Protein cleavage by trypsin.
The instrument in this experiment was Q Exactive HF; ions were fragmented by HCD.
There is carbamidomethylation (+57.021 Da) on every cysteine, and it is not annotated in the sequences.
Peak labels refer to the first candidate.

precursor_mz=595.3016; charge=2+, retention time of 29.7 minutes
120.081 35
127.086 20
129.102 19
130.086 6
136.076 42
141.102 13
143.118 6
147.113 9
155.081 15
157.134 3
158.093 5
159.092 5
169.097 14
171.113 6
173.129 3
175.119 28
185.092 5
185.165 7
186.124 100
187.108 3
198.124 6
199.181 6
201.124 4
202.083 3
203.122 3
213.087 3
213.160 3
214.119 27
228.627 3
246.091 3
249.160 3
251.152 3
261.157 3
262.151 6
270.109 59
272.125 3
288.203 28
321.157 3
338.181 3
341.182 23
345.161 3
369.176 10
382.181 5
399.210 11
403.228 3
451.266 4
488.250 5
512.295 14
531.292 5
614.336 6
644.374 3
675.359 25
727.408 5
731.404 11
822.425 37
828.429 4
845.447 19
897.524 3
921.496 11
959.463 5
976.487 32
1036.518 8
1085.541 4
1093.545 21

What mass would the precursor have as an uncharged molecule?
The neutral mass is 1188.589 Da, from (m/z − 1.00728) × 2.

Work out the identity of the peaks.
186.12 is a2 | 976.49 is y8 | 288.20 is y2 | 175.12 is y1 | 214.12 is b2 | 845.45 is y7 | 731.40 is y6 | 531.29 is y4 | 959.46 is y8-NH3 | 158.09 is y1-NH3 | 828.43 is y7-NH3 | 345.16 is b3 | 644.37 is y5 | 403.23 is y3

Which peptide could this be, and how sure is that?
NVMNSLQDLR
Estimated confidence: 99%

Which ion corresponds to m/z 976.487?
Peak at m/z 976.487, assigned y8: the last 8 residues (MNSLQDLR), charge 1+.

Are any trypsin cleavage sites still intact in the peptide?
None were missed.

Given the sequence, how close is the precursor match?
The calculated m/z comes out at 595.3033, for an error of -2.9 ppm.

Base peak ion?
m/z 186.124 is due to a2, that is, the first 2 residues (NV), charge 1+, minus CO.